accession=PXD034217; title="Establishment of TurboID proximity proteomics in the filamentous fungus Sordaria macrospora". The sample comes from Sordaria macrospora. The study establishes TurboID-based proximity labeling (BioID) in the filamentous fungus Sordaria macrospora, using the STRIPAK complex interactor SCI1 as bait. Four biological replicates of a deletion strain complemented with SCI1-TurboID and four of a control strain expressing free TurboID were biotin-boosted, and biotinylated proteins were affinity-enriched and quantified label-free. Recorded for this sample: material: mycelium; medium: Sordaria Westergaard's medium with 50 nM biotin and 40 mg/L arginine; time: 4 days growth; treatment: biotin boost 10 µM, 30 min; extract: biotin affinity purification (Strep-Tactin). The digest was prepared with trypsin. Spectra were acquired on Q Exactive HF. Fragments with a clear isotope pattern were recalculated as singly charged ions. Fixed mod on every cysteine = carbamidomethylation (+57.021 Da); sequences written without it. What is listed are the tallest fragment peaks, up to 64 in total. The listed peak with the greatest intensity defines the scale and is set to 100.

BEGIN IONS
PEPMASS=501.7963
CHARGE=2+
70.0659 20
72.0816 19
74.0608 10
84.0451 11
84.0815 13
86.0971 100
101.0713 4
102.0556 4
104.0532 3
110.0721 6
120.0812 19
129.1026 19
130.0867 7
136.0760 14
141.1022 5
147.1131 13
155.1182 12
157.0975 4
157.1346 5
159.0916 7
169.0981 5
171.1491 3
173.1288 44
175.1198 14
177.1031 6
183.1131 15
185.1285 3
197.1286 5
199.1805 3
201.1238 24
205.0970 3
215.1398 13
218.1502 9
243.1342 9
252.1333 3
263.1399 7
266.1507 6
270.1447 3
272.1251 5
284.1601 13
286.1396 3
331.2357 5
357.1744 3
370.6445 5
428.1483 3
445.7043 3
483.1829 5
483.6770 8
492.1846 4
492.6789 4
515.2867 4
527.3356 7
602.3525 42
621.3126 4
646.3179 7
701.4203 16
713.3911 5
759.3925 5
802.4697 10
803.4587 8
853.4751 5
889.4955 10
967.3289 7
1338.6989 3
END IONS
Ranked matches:
1. LSTVVGDLAK, very strong
Modified residues: none | Formula: C44H79N11O15 | Calculated monoisotopic mass: 1001.5757 Da | Explained intensity: 59% | Bonds covered: 7 of 9 | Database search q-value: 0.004 | From protein: Alpha-aminoadipate reductase (SMACR_01210, A0A8S8ZNX2) | Taxon: Sordaria macrospora | Observed mass: 1001.578 Da | Residues the ladder does not order: V5-D7
Fragment annotation: 86.0971 [Imm-L/I], 173.1288 [a2], 602.3525 [y6], 201.1238 [b2], 72.0816 [Imm-V], 129.1026 [y1-H2O], 701.4203 [y7], 183.1131 [b2-H2O], 84.0815 [Imm-K-NH3], 284.1601 [b3-H2O], 147.1131 [y1], 802.4697 [y8], 74.0608 [Imm-T], 889.4955 [y9], 218.1502 [y2], 130.0867 [y1-NH3], 331.2357 [y3], 157.1346 [internal LA-CO], 272.1251 [internal VGD], 157.0975 [internal VG], 185.1285 [internal LA], 286.1396 [internal GDL], 357.1744 [internal GDLA]